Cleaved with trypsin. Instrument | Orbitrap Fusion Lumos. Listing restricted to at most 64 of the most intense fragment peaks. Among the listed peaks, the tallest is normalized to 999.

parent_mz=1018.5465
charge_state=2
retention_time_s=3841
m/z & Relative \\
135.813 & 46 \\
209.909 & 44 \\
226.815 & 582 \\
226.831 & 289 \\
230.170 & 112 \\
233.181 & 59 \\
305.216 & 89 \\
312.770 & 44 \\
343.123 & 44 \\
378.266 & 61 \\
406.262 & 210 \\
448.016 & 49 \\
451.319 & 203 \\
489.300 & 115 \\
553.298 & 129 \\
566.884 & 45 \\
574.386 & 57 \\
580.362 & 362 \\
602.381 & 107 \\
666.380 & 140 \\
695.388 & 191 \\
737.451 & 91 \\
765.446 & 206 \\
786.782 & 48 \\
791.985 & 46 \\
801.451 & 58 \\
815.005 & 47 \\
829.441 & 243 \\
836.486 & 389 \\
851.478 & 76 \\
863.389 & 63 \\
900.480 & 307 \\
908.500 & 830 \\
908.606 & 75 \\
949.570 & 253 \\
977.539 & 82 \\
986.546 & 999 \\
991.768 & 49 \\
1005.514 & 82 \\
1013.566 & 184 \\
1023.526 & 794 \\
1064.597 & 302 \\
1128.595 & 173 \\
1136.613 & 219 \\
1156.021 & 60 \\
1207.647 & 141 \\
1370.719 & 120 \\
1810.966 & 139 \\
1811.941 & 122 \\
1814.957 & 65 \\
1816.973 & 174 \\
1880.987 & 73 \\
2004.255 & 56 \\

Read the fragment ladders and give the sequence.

Precursor m/z 1018.5465 at 2+ works out to 2035.078 Da neutral mass.

y ladder, starting at 19.018 for water plus a proton, read from the C-terminus:
y1 451.319: +432.301 = K(+304.21)
y2 580.362: +129.043 = E
y3 695.388: +115.026 = D
y(n) 851.478: +156.090 = tentatively R, or G + V, order unknown
y(n) 908.500: +57.022 = G
y(n) 1023.526: +115.026 = maybe D
y(n) 1136.613: +113.087 = L/I
y(n) 1207.647: +71.034 = A
y(n) 1370.719: +163.072 = Y
Final y -> MH+: 665.37 = a stretch of undetermined residues

Start at 1.007 (a proton) and follow the b series from the N-terminus:
b1 406.262: +405.255 = T with the terminal +304.21
b2 553.298: +147.036 = M(+15.99)
b3 666.380: +113.082 = L/I
b4 829.441: +163.061 = Y
b5 900.480: +71.039 = A
b6 1013.566: +113.086 = L/I
b7 1128.595: +115.029 = maybe D

What the steps support is (tmtpro)-TM(ox)LYAL<gap 115.029>G<gap 156.090>DEK(tmtpro); they leave the rest open. Mass does not tell L from I, so L stands for either.

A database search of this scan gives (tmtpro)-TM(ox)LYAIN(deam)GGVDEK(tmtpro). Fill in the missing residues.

N(deam) accounts for the 115.029 gap (calc. 115.027).
GV accounts for the 156.090 gap (calc. 156.090).
Calculated mass 2035.079 Da; observed 2035.078 Da.

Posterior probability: 99%
Peaks accounted for:
m/z 305.216: tag ion
m/z 378.266: a1
m/z 406.262: b1
m/z 451.319: y1
m/z 489.300: b2-CH4SO
m/z 553.298: b2
m/z 580.362: y2
m/z 602.381: b3-CH4SO
m/z 666.380: b3
m/z 695.388: y3
m/z 765.446: b4-CH4SO
m/z 801.451: a4
m/z 829.441: b4
m/z 836.486: b5-CH4SO
m/z 851.478: y5
m/z 900.480: b5
m/z 908.500: y6
m/z 949.570: b6-CH4SO
m/z 986.546: p-CH4SO^2+
m/z 1005.514: y7-H2O
m/z 1013.566: b6
m/z 1023.526: y7
m/z 1064.597: b7-CH4SO
m/z 1128.595: b7
m/z 1136.613: y8
m/z 1207.647: y9
m/z 1370.719: y10